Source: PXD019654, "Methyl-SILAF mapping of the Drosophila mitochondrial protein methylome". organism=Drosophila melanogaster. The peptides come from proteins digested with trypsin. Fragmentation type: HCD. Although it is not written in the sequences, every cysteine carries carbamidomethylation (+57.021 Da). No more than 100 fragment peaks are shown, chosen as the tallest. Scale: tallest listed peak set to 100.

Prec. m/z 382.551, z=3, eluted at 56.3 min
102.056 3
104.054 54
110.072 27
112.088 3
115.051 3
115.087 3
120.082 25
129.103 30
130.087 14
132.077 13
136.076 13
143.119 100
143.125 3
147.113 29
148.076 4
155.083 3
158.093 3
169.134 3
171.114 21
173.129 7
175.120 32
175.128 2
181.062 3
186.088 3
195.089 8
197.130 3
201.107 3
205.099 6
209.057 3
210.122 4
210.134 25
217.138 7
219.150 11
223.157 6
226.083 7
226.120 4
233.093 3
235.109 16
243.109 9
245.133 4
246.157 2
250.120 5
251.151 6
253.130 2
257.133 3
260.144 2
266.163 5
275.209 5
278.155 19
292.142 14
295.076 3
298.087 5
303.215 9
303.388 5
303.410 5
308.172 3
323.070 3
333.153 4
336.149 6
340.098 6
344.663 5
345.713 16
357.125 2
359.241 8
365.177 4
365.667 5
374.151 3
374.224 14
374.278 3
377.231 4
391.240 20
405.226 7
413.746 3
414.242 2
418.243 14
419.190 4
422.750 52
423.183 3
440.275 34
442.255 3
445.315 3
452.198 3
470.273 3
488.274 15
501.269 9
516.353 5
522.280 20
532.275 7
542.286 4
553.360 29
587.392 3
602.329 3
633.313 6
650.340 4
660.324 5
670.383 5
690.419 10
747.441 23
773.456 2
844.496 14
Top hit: GIMPGHIHKR
Reliability: confident
Mods: none
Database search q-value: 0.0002
Protein match: Succinate--CoA ligase [ADP/GDP-forming] subunit alpha, mitochondrial (Scsalpha1, Q94522)
Protein positions: 166-175
Observed mass: 1144.631 Da
Peptide ends: one end was not made by the enzyme
Residues whose order the peaks leave open: G1-I2
Peaks accounted for: y1+ (175.120), y2+ (303.215), y3+ (440.275), y4+ (553.360), y5+ (690.419), y5++ (345.713), y6+ (747.441), y6++ (374.224), y7+ (844.496), y7++ (422.750), y8++ (488.274), b2+ (171.114), y1-NH3+ (158.093), y7-NH3++ (414.242), a2+ (143.119), internal-PG (155.083), internal-GH (195.089), internal-IM-CO (217.138), internal-HI-CO (223.157), internal-IM (245.133), internal-HI (251.151), internal-HK (266.163), internal-PGH (292.142), internal-GHI (308.172), internal-PGHI (405.226), internal-MPGH (423.183), internal-PGHIH (542.286), internal-PGHIHK (670.383), imm(M) (104.054), imm(H) (110.072), imm(R-NH3) (112.088)